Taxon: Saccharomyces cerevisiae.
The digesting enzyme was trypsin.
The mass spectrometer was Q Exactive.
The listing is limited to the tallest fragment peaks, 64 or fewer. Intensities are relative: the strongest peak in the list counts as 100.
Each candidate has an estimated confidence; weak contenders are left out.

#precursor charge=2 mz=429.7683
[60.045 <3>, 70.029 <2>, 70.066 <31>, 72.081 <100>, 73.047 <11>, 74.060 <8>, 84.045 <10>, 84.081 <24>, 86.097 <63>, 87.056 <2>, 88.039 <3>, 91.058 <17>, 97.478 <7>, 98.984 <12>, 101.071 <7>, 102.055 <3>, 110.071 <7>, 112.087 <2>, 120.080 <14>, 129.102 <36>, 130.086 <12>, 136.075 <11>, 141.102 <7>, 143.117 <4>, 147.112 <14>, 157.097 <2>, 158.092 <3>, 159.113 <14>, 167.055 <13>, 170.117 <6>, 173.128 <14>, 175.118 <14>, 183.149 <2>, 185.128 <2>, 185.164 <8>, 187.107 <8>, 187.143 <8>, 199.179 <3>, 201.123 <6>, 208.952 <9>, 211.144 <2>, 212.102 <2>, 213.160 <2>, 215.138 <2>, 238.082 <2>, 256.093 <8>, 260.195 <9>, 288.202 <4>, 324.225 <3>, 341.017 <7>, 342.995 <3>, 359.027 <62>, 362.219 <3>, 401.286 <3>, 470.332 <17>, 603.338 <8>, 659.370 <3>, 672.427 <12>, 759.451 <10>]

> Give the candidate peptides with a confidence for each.
VSTTPLLK, probability 95%

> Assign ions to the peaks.
60.045 -> immonium S, 70.066 -> immonium P, 72.081 -> immonium V, 74.060 -> immonium T, 84.081 -> immonium K-NH3, 86.097 -> immonium L/I, 129.102 -> y1-H2O, 130.086 -> y1-NH3, 147.112 -> y1, 159.113 -> a2, 183.149 -> int. PL-CO, 187.107 -> b2, 211.144 -> int. PL, 260.195 -> y2, 324.225 -> int. PLL, 470.332 -> y4, 672.427 -> y6, 759.451 -> y7

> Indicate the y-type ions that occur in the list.
y1, y2, y4, y6 and y7.